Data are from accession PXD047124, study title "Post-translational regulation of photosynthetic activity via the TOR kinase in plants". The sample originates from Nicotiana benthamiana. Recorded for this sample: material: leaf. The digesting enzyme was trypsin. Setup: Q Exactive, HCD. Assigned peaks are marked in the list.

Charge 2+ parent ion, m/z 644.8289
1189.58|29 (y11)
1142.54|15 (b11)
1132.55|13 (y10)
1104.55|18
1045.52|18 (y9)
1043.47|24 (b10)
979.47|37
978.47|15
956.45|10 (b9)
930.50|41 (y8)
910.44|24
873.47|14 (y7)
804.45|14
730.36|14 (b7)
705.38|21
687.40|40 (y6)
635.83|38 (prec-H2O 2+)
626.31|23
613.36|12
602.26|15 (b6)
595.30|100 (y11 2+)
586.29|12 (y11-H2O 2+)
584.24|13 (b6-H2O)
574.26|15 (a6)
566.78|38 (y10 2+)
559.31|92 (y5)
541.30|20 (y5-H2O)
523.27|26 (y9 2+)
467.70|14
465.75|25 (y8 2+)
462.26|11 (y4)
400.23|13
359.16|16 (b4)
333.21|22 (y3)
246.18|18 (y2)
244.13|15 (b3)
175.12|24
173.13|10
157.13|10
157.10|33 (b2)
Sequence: VGSDGWKPESVK, 0.99
Molecular formula: C57H89N15O19
Monoisotopic mass: 1287.6459 Da
Error: -2.1 ppm
Backbone bonds with an ion: 11 of 11
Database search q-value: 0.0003
Stretches of unproven order: none